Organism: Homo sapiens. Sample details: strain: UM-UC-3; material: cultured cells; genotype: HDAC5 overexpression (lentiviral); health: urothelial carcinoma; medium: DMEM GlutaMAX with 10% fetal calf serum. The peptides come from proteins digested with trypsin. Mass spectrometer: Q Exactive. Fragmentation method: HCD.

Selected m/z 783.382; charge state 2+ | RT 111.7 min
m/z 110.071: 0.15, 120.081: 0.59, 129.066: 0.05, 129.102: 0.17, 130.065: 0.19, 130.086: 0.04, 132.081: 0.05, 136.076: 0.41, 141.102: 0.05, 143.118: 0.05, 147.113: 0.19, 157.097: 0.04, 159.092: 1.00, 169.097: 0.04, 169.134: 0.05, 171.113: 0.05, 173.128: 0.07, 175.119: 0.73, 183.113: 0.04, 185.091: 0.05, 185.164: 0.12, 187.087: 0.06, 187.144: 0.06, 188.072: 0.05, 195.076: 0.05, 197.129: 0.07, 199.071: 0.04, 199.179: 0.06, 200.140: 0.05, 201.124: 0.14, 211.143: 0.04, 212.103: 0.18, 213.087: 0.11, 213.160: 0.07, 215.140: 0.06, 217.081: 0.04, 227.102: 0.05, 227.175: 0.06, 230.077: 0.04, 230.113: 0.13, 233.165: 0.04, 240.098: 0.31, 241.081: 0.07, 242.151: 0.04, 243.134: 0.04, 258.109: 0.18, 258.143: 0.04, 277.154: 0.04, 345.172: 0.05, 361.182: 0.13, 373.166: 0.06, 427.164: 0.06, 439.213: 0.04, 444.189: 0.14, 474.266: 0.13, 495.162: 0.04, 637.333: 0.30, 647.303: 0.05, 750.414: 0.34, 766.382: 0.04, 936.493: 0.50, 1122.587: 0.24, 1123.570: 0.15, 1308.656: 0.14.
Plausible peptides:
1. QEWWWLYIADR [0.99]
Formula: C77H100N18O18
Explained intensity: 57%
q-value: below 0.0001
Source protein: Translocation protein SEC63 homolog (SEC63, Q9UGP8)
Ion assignments:
- 136.076: Y immonium
- 159.092: W immonium
- 175.119: y1+
- 230.113: a2+
- 240.098: b2-H2O+
- 241.081: b2-NH3+
- 258.109: b2+
- 277.154: int. LY
- 345.172: int. WW-CO
- 361.182: y3+
- 373.166: int. WW
- 427.164: b3-NH3+
- 444.189: b3+
- 474.266: y4+
- 637.333: y5+
- 750.414: y6+
- 936.493: y7+
- 1122.587: y8+
- 1308.656: y9+